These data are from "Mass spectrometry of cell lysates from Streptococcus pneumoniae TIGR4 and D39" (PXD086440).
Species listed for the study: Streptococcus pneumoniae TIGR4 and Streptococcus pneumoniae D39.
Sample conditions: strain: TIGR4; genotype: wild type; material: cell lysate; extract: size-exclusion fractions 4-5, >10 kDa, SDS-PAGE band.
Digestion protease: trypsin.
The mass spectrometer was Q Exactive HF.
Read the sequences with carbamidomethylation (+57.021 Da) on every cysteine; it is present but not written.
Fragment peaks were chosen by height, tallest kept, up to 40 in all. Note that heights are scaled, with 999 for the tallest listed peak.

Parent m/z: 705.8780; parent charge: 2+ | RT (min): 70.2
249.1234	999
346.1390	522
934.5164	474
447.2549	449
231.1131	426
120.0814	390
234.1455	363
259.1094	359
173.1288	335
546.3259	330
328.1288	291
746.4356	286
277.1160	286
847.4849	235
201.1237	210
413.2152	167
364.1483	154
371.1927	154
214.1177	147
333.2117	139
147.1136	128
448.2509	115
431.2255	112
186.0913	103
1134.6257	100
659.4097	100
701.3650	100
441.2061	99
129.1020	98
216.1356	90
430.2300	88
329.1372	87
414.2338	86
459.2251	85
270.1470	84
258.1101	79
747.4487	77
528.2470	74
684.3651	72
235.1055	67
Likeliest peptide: EFSLSTSIVNVSK, probability 99%
Elemental formula: C62H103N15O22
Calculated mass: 1409.7402 Da
Error: +0.9 ppm
Bonds covered: 11 of 12
Neutral mass: 1409.741 Da
Order not fixed by the main ion series: E1-F2
Peak identities: [(120.0814, "Imm-F"), (129.1020, "y1-18"), (147.1136, "y1"), (173.1288, "internal SL-28"), (201.1237, "internal SL"), (214.1177, "internal VN"), (216.1356, "y2-18"), (234.1455, "y2"), (235.1055, "internal FS"), (249.1234, "a2"), (259.1094, "b2-18"), (277.1160, "b2"), (333.2117, "y3"), (346.1390, "b3-18"), (364.1483, "b3"), (414.2338, "internal SIVN"), (430.2300, "y4-17"), (447.2549, "y4"), (459.2251, "b4-18"), (546.3259, "y5"), (659.4097, "y6"), (746.4356, "y7"), (847.4849, "y8"), (934.5164, "y9"), (1134.6257, "y11")]